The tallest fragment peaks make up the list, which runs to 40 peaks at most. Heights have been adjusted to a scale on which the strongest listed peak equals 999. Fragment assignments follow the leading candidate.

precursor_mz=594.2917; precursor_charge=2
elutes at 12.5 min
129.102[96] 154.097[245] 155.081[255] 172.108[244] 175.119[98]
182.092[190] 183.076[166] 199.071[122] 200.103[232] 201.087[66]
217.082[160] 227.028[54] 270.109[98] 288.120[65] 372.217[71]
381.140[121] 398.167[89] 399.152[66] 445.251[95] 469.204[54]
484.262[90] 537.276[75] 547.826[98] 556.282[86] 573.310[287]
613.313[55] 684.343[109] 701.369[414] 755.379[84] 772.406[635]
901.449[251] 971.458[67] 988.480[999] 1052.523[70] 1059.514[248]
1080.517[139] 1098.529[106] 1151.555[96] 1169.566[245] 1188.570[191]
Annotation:
- y4, 445.251
- y5, 573.310
- y6, 701.369
- y7, 772.406
- y8, 901.449
- y9, 988.480
- y10, 1059.514
- b2, 200.103
- b10, 1098.529
- y2-NH3, 201.087
- y5-NH3, 556.282
- y6-NH3, 684.343
- y7-NH3, 755.379
- y9-NH3, 971.458
- b2-H2O, 182.092
- b2-NH3, 183.076
- b3-NH3, 270.109
- b4-H2O, 398.167
- b4-NH3, 399.152
- b5-H2O, 469.204
- b10-H2O, 1080.517
- a2, 172.108
- int. SE-H2O, 199.071
- int. SE, 217.082
- int. ASE, 288.120
- int. AQQR, 484.262
Sequence: QASEAQQRAQA (confidence 0.99)
Modified residues: none
Chemical formula: C46H78N18O19
Matched intensity: 74%
Backbone bonds with an ion: 8 of 10
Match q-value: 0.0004
Order not shown by the fragments: R8-Q10

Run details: Biological source: Homo sapiens. The sample: material: lung tumor tissue; clinical group: non-small cell lung carcinoma; extract: MHC class I immunoprecipitation (W6/32), eluted peptides. These peptides were analyzed without prior protease digestion. The instrument in this experiment was orbitrap.